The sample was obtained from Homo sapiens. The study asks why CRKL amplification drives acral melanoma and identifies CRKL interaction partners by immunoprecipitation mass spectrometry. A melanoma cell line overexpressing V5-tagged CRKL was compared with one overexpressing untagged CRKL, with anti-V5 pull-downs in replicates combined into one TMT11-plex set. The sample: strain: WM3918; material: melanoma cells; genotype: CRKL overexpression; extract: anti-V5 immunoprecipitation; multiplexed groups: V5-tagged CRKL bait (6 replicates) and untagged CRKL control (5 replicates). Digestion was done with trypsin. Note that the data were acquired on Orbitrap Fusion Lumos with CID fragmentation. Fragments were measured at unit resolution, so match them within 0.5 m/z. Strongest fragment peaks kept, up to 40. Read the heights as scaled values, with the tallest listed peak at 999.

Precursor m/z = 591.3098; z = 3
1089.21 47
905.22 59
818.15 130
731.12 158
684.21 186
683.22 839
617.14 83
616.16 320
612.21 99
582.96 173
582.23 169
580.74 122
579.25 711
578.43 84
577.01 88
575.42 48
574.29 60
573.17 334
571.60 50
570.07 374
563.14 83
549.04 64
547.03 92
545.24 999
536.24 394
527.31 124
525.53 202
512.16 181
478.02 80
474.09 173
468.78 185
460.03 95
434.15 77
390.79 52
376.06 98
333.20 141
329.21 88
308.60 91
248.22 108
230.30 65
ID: [TMT6plex]-VPVSAPSSSDPWTGR (confident, 99%)
Modified residues: a TMT 6/10/11-plex tag on the N-terminus
Molecular formula: C75[13C]4H123N20[15N]O25
Calculated monoisotopic mass: 1770.9104 Da
From protein: E3 ubiquitin-protein ligase CBL (CBL, P22681)
Species: Homo sapiens
Order not shown by the fragments: P2-S4, P11-W12, T13-R15
Peak identities:
mz,ion
333.20,y3+
616.16,y5+
308.60,y5++
731.12,y6+
818.15,y7+
905.22,y8+
1089.21,y10+
545.24,y10++
580.74,y11++
329.21,b1+
612.21,b4+
683.22,b5+
390.79,b6++
434.15,b7++
478.02,b8++
579.25,b10++
536.24,y10-H2O++
571.60,y11-H2O++
468.78,b8-H2O++
512.16,b9-H2O++
617.14,y5+ M+1
684.21,b5+ M+1